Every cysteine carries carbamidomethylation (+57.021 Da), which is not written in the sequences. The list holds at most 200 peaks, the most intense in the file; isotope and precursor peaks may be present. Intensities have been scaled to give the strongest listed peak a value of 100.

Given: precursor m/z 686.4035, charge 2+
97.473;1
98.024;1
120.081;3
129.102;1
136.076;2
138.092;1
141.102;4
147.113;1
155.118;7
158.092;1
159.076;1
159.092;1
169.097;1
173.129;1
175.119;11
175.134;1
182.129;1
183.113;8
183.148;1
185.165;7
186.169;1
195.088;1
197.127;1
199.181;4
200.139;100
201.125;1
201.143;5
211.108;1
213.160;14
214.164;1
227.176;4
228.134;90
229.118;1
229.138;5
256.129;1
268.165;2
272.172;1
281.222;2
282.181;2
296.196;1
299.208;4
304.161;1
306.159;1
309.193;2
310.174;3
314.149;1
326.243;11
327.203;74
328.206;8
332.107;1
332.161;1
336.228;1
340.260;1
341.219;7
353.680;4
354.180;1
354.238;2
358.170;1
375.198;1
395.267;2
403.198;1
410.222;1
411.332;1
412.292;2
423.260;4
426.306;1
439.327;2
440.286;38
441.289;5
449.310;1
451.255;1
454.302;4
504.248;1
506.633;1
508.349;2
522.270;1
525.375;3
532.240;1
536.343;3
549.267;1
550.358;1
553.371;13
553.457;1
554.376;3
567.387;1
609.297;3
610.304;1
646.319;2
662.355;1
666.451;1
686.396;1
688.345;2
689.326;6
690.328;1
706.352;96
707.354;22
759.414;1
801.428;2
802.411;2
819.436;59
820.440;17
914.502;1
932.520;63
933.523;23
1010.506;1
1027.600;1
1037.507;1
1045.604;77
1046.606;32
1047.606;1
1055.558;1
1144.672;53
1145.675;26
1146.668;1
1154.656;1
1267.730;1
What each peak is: immonium F at 120.081, y1-NH3 at 158.092, y1 at 175.119, IV-CO internal at 185.165, IV-CO internal isotope at 186.169, LI-CO internal at 199.181, a2 at 200.139, a2 isotope at 201.143, b2-NH3 at 211.108, IV internal at 213.160, IV internal isotope at 214.164, LI internal at 227.176, b2 at 228.134, b2 isotope at 229.138, a3 at 299.208, y2 at 304.161, b3-H2O at 309.193, b3-NH3 at 310.174, PSF-H2O internal at 314.149, IVL internal at 326.243, b3 at 327.203, b3 isotope at 328.206, PSF internal at 332.161, LII internal at 340.260, y6(2+) at 353.680, y6(2+) isotope at 354.180, y3-NH3 at 358.170, y3 at 375.198, PSFA internal at 403.198, y7(2+) at 410.222, a4 at 412.292, b4-NH3 at 423.260, IVLI internal at 439.327, b4 at 440.286, b4 isotope at 441.289, y4 at 522.270, a5 at 525.375, PSFAE internal at 532.240, b5-NH3 at 536.343, b5 at 553.371, b5 isotope at 554.376, y5 at 609.297, y5 isotope at 610.304, b6 at 666.451, y6-H2O at 688.345, y6-NH3 at 689.326, y6-NH3 isotope at 690.328, y6 at 706.352, y6 isotope at 707.354, y7-H2O at 801.428, y7-NH3 at 802.411, y7 at 819.436, y7 isotope at 820.440, y8-H2O at 914.502, y8 at 932.520, y8 isotope at 933.523, y9-H2O at 1027.600, y9 at 1045.604, y9 isotope at 1046.606, y9 2nd isotope at 1047.606, y10 at 1144.672, y10 isotope at 1145.675
Candidate: NIVLIIPSFAER [99%]
Modified residues: none
Elemental formula: C64H106N16O17
Mass error: +0.2 ppm
Bonds covered: 10 of 11
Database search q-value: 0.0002
Observed mass: 1370.792 Da

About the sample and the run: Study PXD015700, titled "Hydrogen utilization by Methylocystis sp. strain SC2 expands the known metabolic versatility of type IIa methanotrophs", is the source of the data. Material from Methylocystis hydrogenophila was analysed. The study tests whether the type IIa methanotroph Methylocystis sp. strain SC2 can use hydrogen together with methane to raise biomass and protein yield. Cultures were grown at different CH4/O2 ratios with or without added H2, and their proteomes were compared by label-free proteomics. Sample conditions: strain: SC2; material: cells. Peptides were produced with trypsin as the protease. For these measurements the instrument was Q Exactive.